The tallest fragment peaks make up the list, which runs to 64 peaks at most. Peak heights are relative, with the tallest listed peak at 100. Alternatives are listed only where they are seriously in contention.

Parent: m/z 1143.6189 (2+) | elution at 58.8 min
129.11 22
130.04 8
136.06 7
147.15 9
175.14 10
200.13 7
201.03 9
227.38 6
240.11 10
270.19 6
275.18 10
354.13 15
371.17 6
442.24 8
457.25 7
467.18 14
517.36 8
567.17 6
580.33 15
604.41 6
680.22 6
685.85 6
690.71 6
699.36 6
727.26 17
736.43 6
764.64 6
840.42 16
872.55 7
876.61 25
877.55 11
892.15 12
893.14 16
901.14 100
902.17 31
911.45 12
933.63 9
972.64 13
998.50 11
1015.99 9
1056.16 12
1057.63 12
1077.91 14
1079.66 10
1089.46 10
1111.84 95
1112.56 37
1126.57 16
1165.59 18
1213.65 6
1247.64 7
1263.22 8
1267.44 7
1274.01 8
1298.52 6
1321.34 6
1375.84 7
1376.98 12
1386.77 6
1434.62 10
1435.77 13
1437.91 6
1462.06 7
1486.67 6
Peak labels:
147.15: y_1
275.18: y_2
517.36: y_4
270.19: b_3
371.17: b_4
567.17: b_6
680.22: b_7
1165.59: b_11
129.11: y_1-H2O
901.14: y_16-H2O^2
933.63: b_9-H2O
Rank 1: GLVTPVLRDVDTLGM[+15.9949]ADIEKK
Estimated probability: 90%
Other contenders: none found
Modified residues: oxidation on M15
Mass error: -3.0 ppm

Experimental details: The digest was prepared with trypsin. Peptides were fragmented with HCD and the spectra were recorded on Orbitrap Fusion. Low-resolution MS/MS; allow 0.5 m/z on fragment masses.